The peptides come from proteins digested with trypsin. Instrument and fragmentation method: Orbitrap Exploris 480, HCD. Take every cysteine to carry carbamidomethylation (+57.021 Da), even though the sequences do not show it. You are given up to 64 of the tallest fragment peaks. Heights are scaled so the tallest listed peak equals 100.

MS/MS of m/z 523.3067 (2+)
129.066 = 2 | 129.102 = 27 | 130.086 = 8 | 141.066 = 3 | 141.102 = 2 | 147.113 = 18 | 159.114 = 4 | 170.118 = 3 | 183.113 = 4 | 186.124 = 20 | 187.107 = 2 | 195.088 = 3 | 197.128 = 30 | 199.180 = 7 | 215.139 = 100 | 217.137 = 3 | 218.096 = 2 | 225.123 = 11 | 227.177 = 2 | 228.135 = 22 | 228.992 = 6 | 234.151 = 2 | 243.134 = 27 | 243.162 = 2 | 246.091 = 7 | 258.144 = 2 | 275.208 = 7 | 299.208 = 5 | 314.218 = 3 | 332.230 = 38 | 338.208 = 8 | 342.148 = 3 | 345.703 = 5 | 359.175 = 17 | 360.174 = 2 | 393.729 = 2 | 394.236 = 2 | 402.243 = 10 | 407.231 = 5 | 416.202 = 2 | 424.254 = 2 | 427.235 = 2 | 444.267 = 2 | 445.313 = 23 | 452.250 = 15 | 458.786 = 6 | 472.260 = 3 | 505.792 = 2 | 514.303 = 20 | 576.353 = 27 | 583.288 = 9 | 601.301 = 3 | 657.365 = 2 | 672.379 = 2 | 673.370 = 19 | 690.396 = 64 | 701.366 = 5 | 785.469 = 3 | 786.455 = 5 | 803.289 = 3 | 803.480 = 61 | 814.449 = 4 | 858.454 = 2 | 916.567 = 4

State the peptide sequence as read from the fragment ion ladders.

Precursor: m/z 523.3067; charge: 2+; neutral mass: 1044.599 Da.

With water plus a proton (19.018) as the starting point, the y ladder from the C-terminus reads:
y1 147.113: +128.095 = K
y2 275.208: +128.095 = K
y3 332.230: +57.022 = G
y4 445.313: +113.083 = L/I
y5 576.353: +131.040 = M
y6 690.396: +114.043 = N
y7 803.480: +113.084 = L/I
y8 916.567: +113.087 = L/I
Interval from the last y ion to the full peptide (MH+): 129.04 = E

b series, N-terminal end first, starting from the mass of a proton (1.007):
b2 243.134: +242.127 = possibly E + L/I, or K + N (order not shown)
b ion 601.301: +358.167 = a stretch of undetermined residues

ELLNMIGKK matches; calculated mass 1044.600 Da. These steps cannot tell L from I.

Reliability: 99%
Fragment matches: a2 at 215.139 | y6 at 690.396 | y7 at 803.480 | y3 at 332.230 | y5 at 576.353 | b2 at 243.134 | y1-H2O at 129.102 | y4 at 445.313 | int LN at 228.135 | int GK at 186.124 | precursor-H2O++ at 514.303 | y6-NH3 at 673.370 | y1 at 147.113 | int LNM at 359.175 | b4-H2O at 452.250 | b2-H2O at 225.123 | y7++ at 402.243 | b5-H2O at 583.288 | b3-H2O at 338.208 | y1-NH3 at 130.086 | int NM at 246.091 | y2 at 275.208 | int LL-CO at 199.180 | y8++ at 458.786 | y7-NH3 at 786.455 | int IGK at 299.208 | y6++ at 345.703 | y8 at 916.567 | y3-H2O at 314.218 | b5 at 601.301 | int LLNM at 472.260 | int NM-CO at 218.096 | int LL at 227.177 | y7-NH3++ at 393.729